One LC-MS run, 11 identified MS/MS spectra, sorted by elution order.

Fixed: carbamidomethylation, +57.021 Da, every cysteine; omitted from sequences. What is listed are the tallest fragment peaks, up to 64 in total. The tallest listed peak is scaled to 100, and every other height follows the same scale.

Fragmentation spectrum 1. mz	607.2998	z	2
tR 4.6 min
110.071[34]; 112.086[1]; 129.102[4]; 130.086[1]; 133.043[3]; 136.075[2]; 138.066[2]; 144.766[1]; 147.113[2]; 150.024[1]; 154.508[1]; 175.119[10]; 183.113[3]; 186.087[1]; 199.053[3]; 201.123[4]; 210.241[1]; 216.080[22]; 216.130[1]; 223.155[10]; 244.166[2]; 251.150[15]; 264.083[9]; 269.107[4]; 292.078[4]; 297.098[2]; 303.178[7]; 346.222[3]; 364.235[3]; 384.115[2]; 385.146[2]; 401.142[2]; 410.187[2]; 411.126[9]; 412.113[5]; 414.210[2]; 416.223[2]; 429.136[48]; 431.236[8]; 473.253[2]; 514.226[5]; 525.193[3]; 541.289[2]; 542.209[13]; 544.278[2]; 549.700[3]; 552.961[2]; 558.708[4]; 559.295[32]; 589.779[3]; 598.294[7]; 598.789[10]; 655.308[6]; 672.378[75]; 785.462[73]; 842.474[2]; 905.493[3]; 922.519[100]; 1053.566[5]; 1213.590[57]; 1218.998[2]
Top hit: CMHLIQQGAR (confidence 0.99)
Bond coverage: 8 of 9
Measured neutral mass: 1212.585 Da
Assignments: 175.12 is y1; 303.18 is y3; 431.24 is y4; 559.30 is y5; 672.38 is y6; 785.46 is y7; 922.52 is y8; 1053.57 is y9; 292.08 is b2; 429.14 is b3; 655.31 is b5; 414.21 is y4-NH3; 905.49 is y8-NH3; 411.13 is b3-H2O; 133.04 is a1; 264.08 is a2; 401.14 is a3; 598.29 is precursor-H2O++; 598.79 is precursor-NH3++; 1213.59 is precursor; 186.09 is int. QG; 223.16 is int. HL-CO; 251.15 is int. HL; 269.11 is int. MH; 364.24 is int. HLI; 110.07 is Imm-H; 112.09 is Imm-R-NH3

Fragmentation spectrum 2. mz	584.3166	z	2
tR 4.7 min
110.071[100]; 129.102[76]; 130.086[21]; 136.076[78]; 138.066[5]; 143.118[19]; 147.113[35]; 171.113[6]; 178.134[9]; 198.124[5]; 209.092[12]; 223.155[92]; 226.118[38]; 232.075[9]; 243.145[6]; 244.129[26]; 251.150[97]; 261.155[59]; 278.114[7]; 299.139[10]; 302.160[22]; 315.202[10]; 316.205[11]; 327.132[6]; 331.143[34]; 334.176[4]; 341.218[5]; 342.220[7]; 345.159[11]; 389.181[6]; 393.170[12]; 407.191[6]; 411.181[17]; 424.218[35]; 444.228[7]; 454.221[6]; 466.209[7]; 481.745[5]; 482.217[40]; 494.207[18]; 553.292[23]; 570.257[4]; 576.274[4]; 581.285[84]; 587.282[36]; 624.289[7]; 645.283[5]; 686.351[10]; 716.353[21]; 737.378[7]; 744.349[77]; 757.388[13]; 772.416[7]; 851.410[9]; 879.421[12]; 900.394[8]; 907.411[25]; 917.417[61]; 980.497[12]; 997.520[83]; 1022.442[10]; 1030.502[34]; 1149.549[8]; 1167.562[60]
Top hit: AVPQNHFLNK (confidence 0.90)
Bond coverage: 4 of 9
Measured neutral mass: 1166.619 Da
Assignments: 147.11 is y1; 261.16 is y2; 772.42 is y6; 997.52 is y8; 171.11 is b2; 129.10 is y1-H2O; 130.09 is y1-NH3; 243.15 is y2-H2O; 244.13 is y2-NH3; 980.50 is y8-NH3; 143.12 is a2; 624.29 is int. PQNHF; 737.38 is int. PQNHFL; 110.07 is Imm-H

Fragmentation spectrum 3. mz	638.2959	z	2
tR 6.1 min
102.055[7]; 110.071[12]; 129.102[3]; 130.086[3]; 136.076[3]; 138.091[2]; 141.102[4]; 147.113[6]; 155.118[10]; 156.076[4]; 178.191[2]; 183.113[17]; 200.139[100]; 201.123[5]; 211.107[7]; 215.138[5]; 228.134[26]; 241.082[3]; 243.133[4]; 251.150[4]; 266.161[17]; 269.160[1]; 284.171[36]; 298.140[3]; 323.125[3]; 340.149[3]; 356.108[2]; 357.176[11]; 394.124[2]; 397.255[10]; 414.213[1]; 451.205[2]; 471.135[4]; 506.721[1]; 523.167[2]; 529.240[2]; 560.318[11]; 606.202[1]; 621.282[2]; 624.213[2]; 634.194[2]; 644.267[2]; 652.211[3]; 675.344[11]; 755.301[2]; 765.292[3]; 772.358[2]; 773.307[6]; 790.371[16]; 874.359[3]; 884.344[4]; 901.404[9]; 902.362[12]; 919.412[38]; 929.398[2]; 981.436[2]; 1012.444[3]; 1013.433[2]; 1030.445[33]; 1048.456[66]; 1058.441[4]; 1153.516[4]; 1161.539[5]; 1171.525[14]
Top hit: NLEEDDYLHK (confidence 0.99)
Bond coverage: 9 of 9
Measured neutral mass: 1274.577 Da
Assignments: 147.11 is y1; 284.17 is y2; 397.26 is y3; 560.32 is y4; 675.34 is y5; 790.37 is y6; 919.41 is y7; 1048.46 is y8; 1161.54 is y9; 228.13 is b2; 357.18 is b3; 129.10 is y1-H2O; 130.09 is y1-NH3; 266.16 is y2-H2O; 772.36 is y6-H2O; 901.40 is y7-H2O; 451.21 is y7-H2O++; 1030.45 is y8-H2O; 211.11 is b2-NH3; 340.15 is b3-NH3; 200.14 is a2; 215.14 is int. LE-CO; 243.13 is int. LE; 251.15 is int. LH; 394.12 is int. DDY; 414.21 is int. YLH; 523.17 is int. EDDY; 529.24 is int. DYLH; 102.06 is Imm-E; 110.07 is Imm-H; 136.08 is Imm-Y

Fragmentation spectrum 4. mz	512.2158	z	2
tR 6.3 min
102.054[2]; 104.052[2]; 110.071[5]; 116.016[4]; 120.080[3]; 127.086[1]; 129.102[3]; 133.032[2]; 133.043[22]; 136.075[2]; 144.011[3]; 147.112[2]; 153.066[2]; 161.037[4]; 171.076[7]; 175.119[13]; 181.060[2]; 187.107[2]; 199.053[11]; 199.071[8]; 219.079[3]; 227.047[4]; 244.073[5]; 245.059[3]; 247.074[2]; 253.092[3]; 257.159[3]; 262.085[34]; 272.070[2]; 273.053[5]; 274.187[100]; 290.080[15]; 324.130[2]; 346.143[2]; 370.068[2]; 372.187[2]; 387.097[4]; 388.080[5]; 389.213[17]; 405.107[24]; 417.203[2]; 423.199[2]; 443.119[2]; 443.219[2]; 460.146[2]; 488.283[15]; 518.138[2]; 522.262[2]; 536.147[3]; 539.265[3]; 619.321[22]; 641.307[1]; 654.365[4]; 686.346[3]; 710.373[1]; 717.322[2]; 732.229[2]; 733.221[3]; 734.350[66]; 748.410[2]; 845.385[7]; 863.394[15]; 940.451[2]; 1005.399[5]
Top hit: CEDMVDVR (confidence 0.99)
Bond coverage: 7 of 7
Measured neutral mass: 1022.417 Da
Assignments: 175.12 is y1; 274.19 is y2; 389.21 is y3; 488.28 is y4; 619.32 is y5; 734.35 is y6; 863.39 is y7; 290.08 is b2; 405.11 is b3; 536.15 is b4; 257.16 is y2-NH3; 372.19 is y3-NH3; 717.32 is y6-NH3; 845.39 is y7-H2O; 272.07 is b2-H2O; 387.10 is b3-H2O; 518.14 is b4-H2O; 732.23 is b6-H2O; 133.04 is a1; 262.09 is a2; 219.08 is int. DM-CO; 247.07 is int. DM; 346.14 is int. DMV; 102.05 is Imm-E; 104.05 is Imm-M

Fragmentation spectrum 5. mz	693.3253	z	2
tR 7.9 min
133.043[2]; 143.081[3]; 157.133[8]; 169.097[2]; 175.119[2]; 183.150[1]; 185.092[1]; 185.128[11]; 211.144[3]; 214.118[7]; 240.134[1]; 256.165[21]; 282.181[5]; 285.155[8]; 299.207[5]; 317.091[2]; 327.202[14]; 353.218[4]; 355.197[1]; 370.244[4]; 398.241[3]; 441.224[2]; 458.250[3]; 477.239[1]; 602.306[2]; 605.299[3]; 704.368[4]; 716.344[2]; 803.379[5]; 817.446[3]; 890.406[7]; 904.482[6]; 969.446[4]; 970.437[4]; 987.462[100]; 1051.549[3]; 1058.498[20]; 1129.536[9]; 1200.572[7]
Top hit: SSCFSLVQSSQR (confidence 0.90)
Bond coverage: 7 of 11
Measured neutral mass: 1384.636 Da
Assignments: 175.12 is y1; 477.24 is y4; 605.30 is y5; 704.37 is y6; 817.45 is y7; 904.48 is y8; 1051.55 is y9; 317.09 is b3-H2O; 133.04 is Imm-C(cam)

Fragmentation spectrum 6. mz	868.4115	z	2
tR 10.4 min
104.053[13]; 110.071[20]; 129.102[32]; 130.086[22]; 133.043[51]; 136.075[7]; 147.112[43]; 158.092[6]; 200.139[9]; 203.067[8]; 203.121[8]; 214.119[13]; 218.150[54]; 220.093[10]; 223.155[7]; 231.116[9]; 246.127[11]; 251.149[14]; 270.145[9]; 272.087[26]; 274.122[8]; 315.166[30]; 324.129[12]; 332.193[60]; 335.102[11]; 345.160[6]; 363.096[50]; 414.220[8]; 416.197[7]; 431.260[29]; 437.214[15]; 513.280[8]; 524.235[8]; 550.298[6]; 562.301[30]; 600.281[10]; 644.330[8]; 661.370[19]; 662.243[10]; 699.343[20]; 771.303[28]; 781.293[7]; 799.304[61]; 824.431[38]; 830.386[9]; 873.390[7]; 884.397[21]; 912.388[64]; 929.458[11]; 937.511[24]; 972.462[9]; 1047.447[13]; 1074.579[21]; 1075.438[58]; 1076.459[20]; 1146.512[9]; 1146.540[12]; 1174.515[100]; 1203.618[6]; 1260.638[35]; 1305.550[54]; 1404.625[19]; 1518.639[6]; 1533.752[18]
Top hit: SDCLGEHLYVMVNAK (confidence 0.99)
Bond coverage: 13 of 14
Measured neutral mass: 1734.808 Da
Assignments: 147.11 is y1; 218.15 is y2; 332.19 is y3; 431.26 is y4; 562.30 is y5; 661.37 is y6; 824.43 is y7; 937.51 is y8; 1074.58 is y9; 1203.62 is y10; 1260.64 is y11; 1533.75 is y13; 203.07 is b2; 363.10 is b3; 662.24 is b6; 799.30 is b7; 912.39 is b8; 1075.44 is b9; 1174.52 is b10; 1305.55 is b11; 1404.63 is b12; 129.10 is y1-H2O; 130.09 is y1-NH3; 200.14 is y2-H2O; 315.17 is y3-NH3; 781.29 is b7-H2O; 335.10 is a3; 771.30 is a7; 884.40 is a8; 203.12 is int. VM-CO; 214.12 is int. VN; 223.16 is int. HL-CO; 231.12 is int. VM; 246.13 is int. CL-CO; 251.15 is int. HL; 274.12 is int. CL; 324.13 is int. GEH; 345.16 is int. MVN; 416.20 is int. MVNA; 437.21 is int. LGEH; 513.28 is int. HLYV; 104.05 is Imm-M; 110.07 is Imm-H; 133.04 is Imm-C(cam); 136.08 is Imm-Y

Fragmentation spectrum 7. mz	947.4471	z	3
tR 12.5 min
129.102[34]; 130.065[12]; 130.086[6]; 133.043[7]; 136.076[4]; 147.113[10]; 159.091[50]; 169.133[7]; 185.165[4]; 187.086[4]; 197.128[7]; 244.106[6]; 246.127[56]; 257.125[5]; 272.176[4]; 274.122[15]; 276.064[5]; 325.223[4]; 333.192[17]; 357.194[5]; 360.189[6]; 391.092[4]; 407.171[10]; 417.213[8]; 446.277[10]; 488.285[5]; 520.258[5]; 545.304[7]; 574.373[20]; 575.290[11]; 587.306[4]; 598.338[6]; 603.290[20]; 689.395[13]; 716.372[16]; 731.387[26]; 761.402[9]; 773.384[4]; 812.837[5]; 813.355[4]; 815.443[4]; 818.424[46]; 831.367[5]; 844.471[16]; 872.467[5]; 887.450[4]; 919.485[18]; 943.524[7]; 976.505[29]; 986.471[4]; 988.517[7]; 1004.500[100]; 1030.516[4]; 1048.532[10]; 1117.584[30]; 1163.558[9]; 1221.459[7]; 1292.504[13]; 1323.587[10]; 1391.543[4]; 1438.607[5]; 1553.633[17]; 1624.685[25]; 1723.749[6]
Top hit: CIKPVYGWIVADDCDETEDKLWK (confidence 0.99)
Bond coverage: 18 of 22
Measured neutral mass: 2839.319 Da
Assignments: 147.11 is y1; 333.19 is y2; 446.28 is y3; 574.37 is y4; 689.40 is y5; 919.49 is y7; 1048.53 is y8; 1163.56 is y9; 1323.59 is y10; 1438.61 is y11; 1553.63 is y12; 1624.69 is y13; 812.84 is y13++; 1723.75 is y14; 274.12 is b2; 598.34 is b5; 761.40 is b6; 818.42 is b7; 1004.50 is b8; 1117.58 is b9; 129.10 is y1-H2O; 130.09 is y1-NH3; 1030.52 is y8-H2O; 133.04 is a1; 246.13 is a2; 976.51 is a8; 169.13 is int. PV-CO; 197.13 is int. PV; 244.11 is int. GW; 276.06 is int. DC; 325.22 is int. KPV; 357.19 is int. GWI; 360.19 is int. PVY; 391.09 is int. DDC; 407.17 is int. YGW; 417.21 is int. PVYG; 488.29 is int. KPVY; 520.26 is int. YGWI; 603.29 is int. PVYGW; 716.37 is int. PVYGWI; 136.08 is Imm-Y; 159.09 is Imm-W

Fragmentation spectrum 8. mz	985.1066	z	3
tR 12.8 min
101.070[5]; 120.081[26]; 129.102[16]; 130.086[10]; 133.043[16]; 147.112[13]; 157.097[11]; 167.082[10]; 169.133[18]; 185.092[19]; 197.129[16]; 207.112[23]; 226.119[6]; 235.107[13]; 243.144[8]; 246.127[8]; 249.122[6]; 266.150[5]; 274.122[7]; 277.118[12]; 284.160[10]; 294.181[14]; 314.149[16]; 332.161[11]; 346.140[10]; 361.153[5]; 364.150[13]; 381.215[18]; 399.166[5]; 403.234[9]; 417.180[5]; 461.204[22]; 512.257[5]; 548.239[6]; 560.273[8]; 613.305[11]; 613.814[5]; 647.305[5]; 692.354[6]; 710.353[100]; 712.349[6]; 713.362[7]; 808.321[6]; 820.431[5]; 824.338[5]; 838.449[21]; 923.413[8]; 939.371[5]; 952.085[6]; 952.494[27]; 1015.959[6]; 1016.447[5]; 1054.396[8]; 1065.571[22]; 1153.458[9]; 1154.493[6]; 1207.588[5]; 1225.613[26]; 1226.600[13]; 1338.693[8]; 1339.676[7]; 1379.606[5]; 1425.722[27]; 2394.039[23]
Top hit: VPSFESFEDDCSQSLCLNKPTMSFK (confidence 0.99)
Bond coverage: 19 of 24
Measured neutral mass: 2952.298 Da
Assignments: 147.11 is y1; 294.18 is y2; 381.22 is y3; 512.26 is y4; 613.31 is y5; 710.35 is y6; 838.45 is y7; 952.49 is y8; 1065.57 is y9; 1225.61 is y10; 1338.69 is y11; 1425.72 is y12; 713.36 is y12++; 1015.96 is y17++; 2394.04 is y20; 952.09 is y24+++; 197.13 is b2; 284.16 is b3; 560.27 is b5; 647.31 is b6; 923.41 is b8; 1153.46 is b10; 129.10 is y1-H2O; 130.09 is y1-NH3; 692.35 is y6-H2O; 820.43 is y7-H2O; 1207.59 is y10-H2O; 266.15 is b3-H2O; 169.13 is a2; 157.10 is int. PS-CO; 167.08 is int. PS-H2O; 185.09 is int. PS; 207.11 is int. SF-CO; 235.11 is int. SF; 243.14 is int. NK; 246.13 is int. LC-CO; 249.12 is int. FE-CO; 274.12 is int. LC; 277.12 is int. FE; 314.15 is int. PSF-H2O; 332.16 is int. PSF; 346.14 is int. SFE-H2O; 361.15 is int. SLC; 364.15 is int. SFE; 417.18 is int. PTMS; 461.20 is int. PSFE; 548.24 is int. PSFES; 101.07 is Imm-Q; 120.08 is Imm-F; 133.04 is Imm-C(cam)

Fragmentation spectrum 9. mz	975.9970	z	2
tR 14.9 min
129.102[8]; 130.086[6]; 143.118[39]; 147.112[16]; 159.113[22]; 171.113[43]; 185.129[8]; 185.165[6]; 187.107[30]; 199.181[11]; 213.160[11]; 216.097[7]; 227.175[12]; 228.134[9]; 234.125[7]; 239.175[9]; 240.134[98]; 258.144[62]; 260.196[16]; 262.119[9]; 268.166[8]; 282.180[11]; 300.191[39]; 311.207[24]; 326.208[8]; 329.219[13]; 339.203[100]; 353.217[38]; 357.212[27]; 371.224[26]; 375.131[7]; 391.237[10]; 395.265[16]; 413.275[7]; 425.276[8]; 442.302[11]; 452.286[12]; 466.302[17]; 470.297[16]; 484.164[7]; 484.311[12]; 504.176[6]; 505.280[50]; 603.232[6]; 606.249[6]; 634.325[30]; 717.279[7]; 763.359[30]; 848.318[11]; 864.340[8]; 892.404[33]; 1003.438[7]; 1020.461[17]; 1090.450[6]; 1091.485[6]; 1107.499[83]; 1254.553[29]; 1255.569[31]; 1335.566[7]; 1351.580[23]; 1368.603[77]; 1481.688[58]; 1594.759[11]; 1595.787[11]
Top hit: AVSVLLNFSQEEENMLK (confidence 0.99)
Bond coverage: 15 of 16
Measured neutral mass: 1949.979 Da
Assignments: 147.11 is y1; 260.20 is y2; 391.24 is y3; 505.28 is y4; 634.33 is y5; 763.36 is y6; 892.40 is y7; 1020.46 is y8; 1107.50 is y9; 1254.55 is y10; 1368.60 is y11; 1481.69 is y12; 1594.76 is y13; 171.11 is b2; 258.14 is b3; 357.21 is b4; 470.30 is b5; 129.10 is y1-H2O; 130.09 is y1-NH3; 1003.44 is y8-NH3; 1351.58 is y11-NH3; 240.13 is b3-H2O; 339.20 is b4-H2O; 452.29 is b5-H2O; 143.12 is a2; 329.22 is a4; 442.30 is a5; 159.11 is int. VS-CO; 185.17 is int. VL-CO; 187.11 is int. VS; 199.18 is int. LL-CO; 213.16 is int. VL; 216.10 is int. SQ; 227.18 is int. LL; 228.13 is int. LN; 234.13 is int. NF-CO; 262.12 is int. NF; 282.18 is int. SVL-H2O; 300.19 is int. SVL; 375.13 is int. ENM; 413.28 is int. SVLL; 504.18 is int. EENM

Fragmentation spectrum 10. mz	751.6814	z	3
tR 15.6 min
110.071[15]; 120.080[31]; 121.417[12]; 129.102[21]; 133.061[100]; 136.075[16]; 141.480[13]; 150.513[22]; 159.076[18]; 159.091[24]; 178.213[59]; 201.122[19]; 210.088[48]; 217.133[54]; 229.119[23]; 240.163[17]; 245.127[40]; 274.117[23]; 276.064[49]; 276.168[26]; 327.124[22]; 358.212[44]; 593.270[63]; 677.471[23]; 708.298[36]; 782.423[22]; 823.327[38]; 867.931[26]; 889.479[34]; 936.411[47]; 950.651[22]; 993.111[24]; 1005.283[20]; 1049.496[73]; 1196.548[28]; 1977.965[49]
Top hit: DCPFLISSHFLLDDGMETR (confidence 0.90)
Bond coverage: 8 of 18
Measured neutral mass: 2252.022 Da
Assignments: 276.17 is y2; 593.27 is y5; 708.30 is y6; 823.33 is y7; 936.41 is y8; 1049.50 is y9; 1196.55 is y10; 1977.97 is y17; 276.06 is b2; 358.21 is int. PFL; 110.07 is Imm-H; 120.08 is Imm-F

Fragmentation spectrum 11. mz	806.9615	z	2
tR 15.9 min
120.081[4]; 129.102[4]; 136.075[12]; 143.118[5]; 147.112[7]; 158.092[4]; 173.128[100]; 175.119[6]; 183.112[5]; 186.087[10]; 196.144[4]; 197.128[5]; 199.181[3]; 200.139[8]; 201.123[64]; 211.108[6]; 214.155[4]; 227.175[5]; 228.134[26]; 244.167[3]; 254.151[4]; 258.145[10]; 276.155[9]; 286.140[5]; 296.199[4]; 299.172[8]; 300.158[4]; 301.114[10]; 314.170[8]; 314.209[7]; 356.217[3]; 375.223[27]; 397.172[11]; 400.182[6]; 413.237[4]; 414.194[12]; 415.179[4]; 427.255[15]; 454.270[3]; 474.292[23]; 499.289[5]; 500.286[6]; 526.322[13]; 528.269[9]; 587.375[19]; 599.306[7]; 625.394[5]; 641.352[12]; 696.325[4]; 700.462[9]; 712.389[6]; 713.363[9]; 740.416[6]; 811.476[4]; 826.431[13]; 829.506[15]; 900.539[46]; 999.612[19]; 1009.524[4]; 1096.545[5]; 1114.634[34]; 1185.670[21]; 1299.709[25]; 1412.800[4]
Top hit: SILNADVAELLVVEK (confidence 0.99)
Bond coverage: 13 of 14
Measured neutral mass: 1611.908 Da
Assignments: 147.11 is y1; 276.16 is y2; 375.22 is y3; 474.29 is y4; 587.38 is y5; 700.46 is y6; 829.51 is y7; 900.54 is y8; 999.61 is y9; 1114.63 is y10; 1185.67 is y11; 1299.71 is y12; 1412.80 is y13; 201.12 is b2; 314.21 is b3; 499.29 is b5; 129.10 is y1-H2O; 258.15 is y2-H2O; 641.35 is y12-H2O++; 183.11 is b2-H2O; 296.20 is b3-H2O; 1009.52 is b10-NH3; 173.13 is a2; 158.09 is int. NA-CO; 186.09 is int. NA; 199.18 is int. IL-CO; 200.14 is int. LN-CO; 227.18 is int. IL; 228.13 is int. LN; 286.14 is int. ADV; 299.17 is int. LNA; 300.16 is int. VAE; 301.11 is int. NAD; 314.17 is int. AEL; 356.22 is int. ELL; 400.18 is int. NADV; 413.24 is int. VAEL; 415.18 is int. DVAE; 427.26 is int. AELL

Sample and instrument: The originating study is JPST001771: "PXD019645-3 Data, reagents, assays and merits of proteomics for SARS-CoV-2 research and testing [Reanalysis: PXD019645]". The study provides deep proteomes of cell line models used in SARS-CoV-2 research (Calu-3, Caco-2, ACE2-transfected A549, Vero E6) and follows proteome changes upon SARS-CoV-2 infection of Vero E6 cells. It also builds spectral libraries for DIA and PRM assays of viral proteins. Cell lysates digested, peptides fractionated into many fractions (possibly stable isotope labelled), analysed by LC-MS/MS on an Orbitrap Fusion Lumos; reanalysed with MaxQuant. Experimental condition: material: cells. The protease here was trypsin. Measurements were performed with Orbitrap Fusion Lumos as the instrument.